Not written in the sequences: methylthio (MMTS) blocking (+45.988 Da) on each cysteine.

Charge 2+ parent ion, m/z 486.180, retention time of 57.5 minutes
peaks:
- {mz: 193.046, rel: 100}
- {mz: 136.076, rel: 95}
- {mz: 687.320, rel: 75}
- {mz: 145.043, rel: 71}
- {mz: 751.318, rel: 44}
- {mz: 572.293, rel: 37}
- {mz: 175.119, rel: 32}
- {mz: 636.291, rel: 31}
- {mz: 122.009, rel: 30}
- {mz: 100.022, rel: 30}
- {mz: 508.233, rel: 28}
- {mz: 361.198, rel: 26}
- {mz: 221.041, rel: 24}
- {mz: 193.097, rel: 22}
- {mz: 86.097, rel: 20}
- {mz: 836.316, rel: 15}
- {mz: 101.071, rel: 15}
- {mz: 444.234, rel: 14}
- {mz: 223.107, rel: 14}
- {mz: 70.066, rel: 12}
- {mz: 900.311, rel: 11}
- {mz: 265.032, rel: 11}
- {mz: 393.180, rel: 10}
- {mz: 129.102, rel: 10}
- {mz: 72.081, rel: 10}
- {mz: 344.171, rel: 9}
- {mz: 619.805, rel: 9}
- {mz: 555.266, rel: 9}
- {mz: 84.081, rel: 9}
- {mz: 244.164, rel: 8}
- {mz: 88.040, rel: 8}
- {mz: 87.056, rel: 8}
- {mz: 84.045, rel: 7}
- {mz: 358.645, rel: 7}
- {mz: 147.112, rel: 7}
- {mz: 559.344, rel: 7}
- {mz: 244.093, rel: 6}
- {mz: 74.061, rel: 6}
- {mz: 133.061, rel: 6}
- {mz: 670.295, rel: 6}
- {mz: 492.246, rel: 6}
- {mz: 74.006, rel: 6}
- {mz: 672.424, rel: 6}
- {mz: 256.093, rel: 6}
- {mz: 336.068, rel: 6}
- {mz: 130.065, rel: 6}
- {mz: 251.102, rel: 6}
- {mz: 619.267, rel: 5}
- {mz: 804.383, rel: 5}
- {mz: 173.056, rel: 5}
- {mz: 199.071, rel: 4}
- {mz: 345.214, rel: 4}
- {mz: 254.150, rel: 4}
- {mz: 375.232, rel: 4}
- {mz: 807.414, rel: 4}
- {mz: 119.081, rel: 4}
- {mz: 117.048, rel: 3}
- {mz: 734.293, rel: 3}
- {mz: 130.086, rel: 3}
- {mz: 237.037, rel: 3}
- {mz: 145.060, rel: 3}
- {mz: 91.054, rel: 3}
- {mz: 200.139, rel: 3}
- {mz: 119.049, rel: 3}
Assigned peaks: 175.119 (y1), 361.198 (y2), 508.233 (y3), 636.291 (y4), 751.318 (y5), 900.311 (y6), 221.041 (b2), 336.068 (b3), 344.171 (y2-NH3), 444.234 (y3-CH4SO), 572.293 (y4-CH4SO), 619.267 (y4-NH3), 687.320 (y5-CH4SO), 734.293 (y5-NH3), 836.316 (y6-CH4SO), 193.046 (a2), 84.045 (Q-NH3 immonium), 88.040 (D immonium), 101.071 (Q immonium)
Candidate sequences:
- ACDQM(ox)WR (confidence 99%)
PTMs: oxidation on M5
Explained intensity: 49%
Bond coverage: 6 of 6
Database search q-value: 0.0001
Measured neutral mass: 970.345 Da
Residues whose order the peaks leave open: none

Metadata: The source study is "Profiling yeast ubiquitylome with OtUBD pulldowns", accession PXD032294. Organism: Saccharomyces cerevisiae. Conditions of this sample: material: whole cell lysate, affinity pulldown eluate; medium: YPD; time: mid-exponential phase. The digesting enzyme was trypsin. Measured on Q Exactive.